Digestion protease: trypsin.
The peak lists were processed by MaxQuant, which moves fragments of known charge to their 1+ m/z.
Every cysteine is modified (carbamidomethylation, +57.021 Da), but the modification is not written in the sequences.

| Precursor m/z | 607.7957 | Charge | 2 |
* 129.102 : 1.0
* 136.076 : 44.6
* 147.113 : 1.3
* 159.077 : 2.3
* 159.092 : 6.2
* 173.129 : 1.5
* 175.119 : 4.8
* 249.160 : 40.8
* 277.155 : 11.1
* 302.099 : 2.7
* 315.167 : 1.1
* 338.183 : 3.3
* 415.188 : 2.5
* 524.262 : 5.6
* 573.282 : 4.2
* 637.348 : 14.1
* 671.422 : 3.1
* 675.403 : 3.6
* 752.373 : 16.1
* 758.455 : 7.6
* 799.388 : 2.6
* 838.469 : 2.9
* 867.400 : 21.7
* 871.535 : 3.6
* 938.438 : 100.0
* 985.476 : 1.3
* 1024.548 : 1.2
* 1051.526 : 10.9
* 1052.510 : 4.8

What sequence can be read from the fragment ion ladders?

Precursor neutral mass is 1213.577 Da (m/z 607.7957, charge state 2+).

y series from the C-terminal end, starting value H2O + H+ (19.018):
y1 175.119: +156.101 = R
y2 338.183: +163.064 = Y
y3 524.262: +186.079 = W
y4 637.348: +113.086 = L/I
y5 752.373: +115.025 = D
y6 867.400: +115.027 = D
y7 938.438: +71.038 = A
y8 1051.526: +113.088 = L/I
Beyond the last y ion, up to the whole peptide (MH+): 163.06 = Y

Matched peptide: YLADDLWYR. Calculated mass: 1213.577 Da. The mass differences alone cannot distinguish L from I.

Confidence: 99%
Peak identities:
m/z 136.08: imm Y
m/z 159.09: imm W
m/z 175.12: y1
m/z 249.16: a2
m/z 277.16: b2
m/z 302.10: int ADD
m/z 338.18: y2
m/z 524.26: y3
m/z 637.35: y4
m/z 752.37: y5
m/z 867.40: y6
m/z 938.44: y7
m/z 1051.53: y8